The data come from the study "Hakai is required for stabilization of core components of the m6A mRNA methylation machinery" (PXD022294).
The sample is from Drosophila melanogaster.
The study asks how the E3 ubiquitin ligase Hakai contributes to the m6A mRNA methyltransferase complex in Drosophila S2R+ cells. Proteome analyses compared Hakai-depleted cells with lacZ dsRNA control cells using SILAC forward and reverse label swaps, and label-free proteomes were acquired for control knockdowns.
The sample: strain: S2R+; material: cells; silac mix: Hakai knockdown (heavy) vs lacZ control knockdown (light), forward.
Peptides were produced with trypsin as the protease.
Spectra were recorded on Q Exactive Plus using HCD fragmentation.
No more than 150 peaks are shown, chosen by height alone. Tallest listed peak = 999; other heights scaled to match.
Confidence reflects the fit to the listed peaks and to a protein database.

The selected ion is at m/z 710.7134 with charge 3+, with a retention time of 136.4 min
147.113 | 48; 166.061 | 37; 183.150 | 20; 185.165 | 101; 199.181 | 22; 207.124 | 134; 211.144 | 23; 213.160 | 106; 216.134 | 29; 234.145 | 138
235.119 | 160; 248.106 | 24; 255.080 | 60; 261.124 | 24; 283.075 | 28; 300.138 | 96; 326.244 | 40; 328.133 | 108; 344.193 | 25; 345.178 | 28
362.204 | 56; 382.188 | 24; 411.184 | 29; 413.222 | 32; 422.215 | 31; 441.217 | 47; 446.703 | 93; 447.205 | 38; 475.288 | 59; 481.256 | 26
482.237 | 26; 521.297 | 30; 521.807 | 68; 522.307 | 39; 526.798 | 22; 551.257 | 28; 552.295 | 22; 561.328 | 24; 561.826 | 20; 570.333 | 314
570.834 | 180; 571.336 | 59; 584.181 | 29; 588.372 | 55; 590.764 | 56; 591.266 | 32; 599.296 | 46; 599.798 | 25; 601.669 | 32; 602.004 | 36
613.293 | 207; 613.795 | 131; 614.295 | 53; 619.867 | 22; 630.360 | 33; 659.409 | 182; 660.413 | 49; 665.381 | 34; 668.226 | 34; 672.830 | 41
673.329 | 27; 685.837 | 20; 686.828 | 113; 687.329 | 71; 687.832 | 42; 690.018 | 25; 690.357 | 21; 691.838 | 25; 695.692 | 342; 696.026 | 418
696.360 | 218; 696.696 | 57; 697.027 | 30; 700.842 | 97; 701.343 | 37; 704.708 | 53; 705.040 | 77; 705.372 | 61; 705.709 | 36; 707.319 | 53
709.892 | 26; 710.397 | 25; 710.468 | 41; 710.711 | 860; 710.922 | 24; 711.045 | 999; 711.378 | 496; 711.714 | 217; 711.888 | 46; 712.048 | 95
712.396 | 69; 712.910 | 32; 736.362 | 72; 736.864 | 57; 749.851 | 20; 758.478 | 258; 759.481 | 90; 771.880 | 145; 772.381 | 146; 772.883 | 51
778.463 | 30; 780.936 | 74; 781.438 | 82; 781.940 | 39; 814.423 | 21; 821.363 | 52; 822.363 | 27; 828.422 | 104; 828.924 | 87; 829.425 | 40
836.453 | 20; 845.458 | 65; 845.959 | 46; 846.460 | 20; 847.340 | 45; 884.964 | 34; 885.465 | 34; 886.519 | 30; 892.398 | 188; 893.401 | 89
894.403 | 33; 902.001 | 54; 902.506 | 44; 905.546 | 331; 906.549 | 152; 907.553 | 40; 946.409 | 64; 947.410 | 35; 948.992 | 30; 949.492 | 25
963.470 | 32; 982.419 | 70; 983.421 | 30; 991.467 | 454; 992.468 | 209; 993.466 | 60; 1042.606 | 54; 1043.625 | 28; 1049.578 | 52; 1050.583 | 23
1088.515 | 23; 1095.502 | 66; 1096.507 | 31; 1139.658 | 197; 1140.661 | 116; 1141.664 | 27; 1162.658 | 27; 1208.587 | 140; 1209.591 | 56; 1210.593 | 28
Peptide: C(+125.05)VIEHNAVPHFVALLQSK
P(correct): 0.99
Competing matches: none found
Matched intensity: 74%
Backbone bonds with an ion: 16 of 17
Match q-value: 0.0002
From protein: Importin subunit alpha (Pen, P52295)
Neutral mass: 2129.118 Da
Peak identities: 147.113 is y1 +K, 234.145 is y2 +S, 362.204 is y3 +Q, 475.288 is y4 +L, 588.372 is y5 +L, 659.409 is y6 +A, 758.478 is y7 +V, 905.546 is y8 +F, 1042.606 is y9 +H, 521.807 is y9++, 1139.658 is y10 +P, 570.333 is y10++, 619.867 is y11++ +V, 780.936 is y14++ +HNA, 845.458 is y15++ +E, 902.001 is y16++ +I, 601.669 is y16+++, 328.133 is b2 +C(+125.05)V, 441.217 is b3 +I, 707.319 is b5 +EH, 821.363 is b6 +N, 411.184 is b6++, 892.398 is b7 +A, 446.703 is b7++, 991.467 is b8 +V, 1088.515 is b9 +P, 613.293 is b10++ +H, 686.828 is b11++ +F, 736.362 is b12++ +V, 771.880 is b13++ +A, 828.422 is b14++ +L, 884.964 is b15++ +L, 948.992 is b16++ +Q, 216.134 is y2-H2O, 344.193 is y3-H2O, 345.178 is y3-NH3, 561.328 is y10-H2O++, 836.453 is y15-H2O++, 300.138 is a2, 413.222 is a3, 963.470 is a8, 704.708 is precursor-H2O+++, 705.040 is precursor-NH3+++, 710.711 is precursor+++, 207.124 is internal-PH-CO, 235.119 is internal-PH, 382.188 is internal-PHF, 422.215 is internal-HNAV, 481.256 is internal-VPHF, 552.295 is internal-PHFVA, 665.381 is internal-PHFVAL, 447.205 is b7++ 13C, 522.307 is y9++ 13C, 561.826 is y10-H2O++ 13C, 570.834 is y10++ 13C, 571.336 is y10++ 13C2, 602.004 is y16+++ 13C, 613.795 is b10++ 13C, 614.295 is b10++ 13C2, 660.413 is y6 13C, 687.329 is b11++ 13C, 687.832 is b11++ 13C2, 705.372 is precursor-NH3+++ 13C, 705.709 is precursor-NH3+++ 13C2, 711.045 is precursor+++ 13C, 711.378 is precursor+++ 13C2, 711.714 is precursor+++ 13C3, 736.864 is b12++ 13C, 759.481 is y7 13C, 772.381 is b13++ 13C, 772.883 is b13++ 13C2, 781.438 is y14++ 13C, 781.940 is y14++ 13C2, 822.363 is b6 13C, 828.924 is b14++ 13C, 829.425 is b14++ 13C2, 845.959 is y15++ 13C, 846.460 is y15++ 13C2, 885.465 is b15++ 13C, 893.401 is b7 13C, 894.403 is b7 13C2, 902.506 is y16++ 13C, 906.549 is y8 13C, 907.553 is y8 13C2, 949.492 is b16++ 13C, 992.468 is b8 13C, 993.466 is b8 13C2, 1140.661 is y10 13C, 1141.664 is y10 13C2
Probably co-isolated: IVLLDC(+125.05)SLEYK (2+), giving 213.160 is b2, 326.244 is b3, 982.419 is y7, 1095.502 is y8, 1208.587 is y9